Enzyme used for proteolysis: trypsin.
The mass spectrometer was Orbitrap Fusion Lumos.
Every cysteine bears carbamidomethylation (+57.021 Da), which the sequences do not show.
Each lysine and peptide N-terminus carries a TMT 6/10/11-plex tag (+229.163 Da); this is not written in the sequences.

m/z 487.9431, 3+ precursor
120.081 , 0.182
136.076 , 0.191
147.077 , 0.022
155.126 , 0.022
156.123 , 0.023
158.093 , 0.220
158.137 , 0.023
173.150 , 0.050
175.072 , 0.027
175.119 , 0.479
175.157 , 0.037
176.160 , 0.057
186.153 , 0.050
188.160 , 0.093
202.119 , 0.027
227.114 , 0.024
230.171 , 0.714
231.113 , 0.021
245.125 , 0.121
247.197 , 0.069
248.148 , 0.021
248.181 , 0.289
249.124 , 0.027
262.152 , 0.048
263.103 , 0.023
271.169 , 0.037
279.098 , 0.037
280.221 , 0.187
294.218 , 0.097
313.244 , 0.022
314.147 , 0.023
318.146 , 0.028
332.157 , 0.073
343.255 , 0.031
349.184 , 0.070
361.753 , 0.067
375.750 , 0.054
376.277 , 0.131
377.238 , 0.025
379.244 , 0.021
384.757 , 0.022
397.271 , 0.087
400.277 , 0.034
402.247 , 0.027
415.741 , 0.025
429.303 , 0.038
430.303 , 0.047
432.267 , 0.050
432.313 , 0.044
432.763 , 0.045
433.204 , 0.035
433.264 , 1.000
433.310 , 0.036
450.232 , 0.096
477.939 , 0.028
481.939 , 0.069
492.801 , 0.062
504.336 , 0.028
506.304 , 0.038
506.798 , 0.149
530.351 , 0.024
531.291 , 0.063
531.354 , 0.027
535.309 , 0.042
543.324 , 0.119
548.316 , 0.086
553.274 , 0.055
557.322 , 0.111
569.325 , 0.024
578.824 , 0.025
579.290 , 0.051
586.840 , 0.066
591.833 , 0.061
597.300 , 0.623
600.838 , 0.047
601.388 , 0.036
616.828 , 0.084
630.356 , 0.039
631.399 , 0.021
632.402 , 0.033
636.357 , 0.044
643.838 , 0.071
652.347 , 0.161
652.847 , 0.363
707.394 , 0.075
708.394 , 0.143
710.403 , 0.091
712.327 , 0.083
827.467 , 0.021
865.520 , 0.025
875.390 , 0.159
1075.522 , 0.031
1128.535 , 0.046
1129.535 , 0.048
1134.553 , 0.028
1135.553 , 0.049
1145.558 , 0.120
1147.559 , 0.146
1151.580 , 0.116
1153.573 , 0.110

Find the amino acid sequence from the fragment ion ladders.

The precursor has m/z 487.9431 and charge 3+, which gives a neutral mass of 1460.807 Da.

y series (read from the C-terminus; start 19.018, water plus a proton):
y1 175.119: +156.101 = R
y2 262.152: +87.033 = S
y3 349.184: +87.032 = S
y4 450.232: +101.048 = T
y5 597.300: +147.068 = F
y6 712.327: +115.027 = D
y7 875.390: +163.063 = Y
Remaining mass between the last y ion and MH+: 586.42 = K(+229.16) with the terminal +229.16

The matched peptide is KYDFTSSR, calculated mass 1460.803 Da.

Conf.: 0.99
Annotated peaks: {"120.081": "Imm-F", "136.076": "Imm-Y", "147.077": "int SS-CO", "158.093": "y1-NH3", "175.072": "int SS", "175.119": "y1", "230.171": "cleaved tag", "231.113": "int FT-H2O", "245.125": "y2-NH3", "249.124": "int FT", "262.152": "y2", "263.103": "int DF", "279.098": "int YD", "294.218": "b1^2+", "332.157": "y3-NH3", "349.184": "y3", "375.750": "b2^2+", "433.204": "y4-NH3", "433.264": "b3^2+", "450.232": "y4", "481.939": "p-H2O^3+", "506.798": "b4^2+", "548.316": "b5-H2O^2+", "557.322": "b5^2+", "579.290": "y5-H2O", "591.833": "b6-H2O^2+", "597.300": "y5", "600.838": "b6^2+", "712.327": "y6", "865.520": "b3", "875.390": "y7"}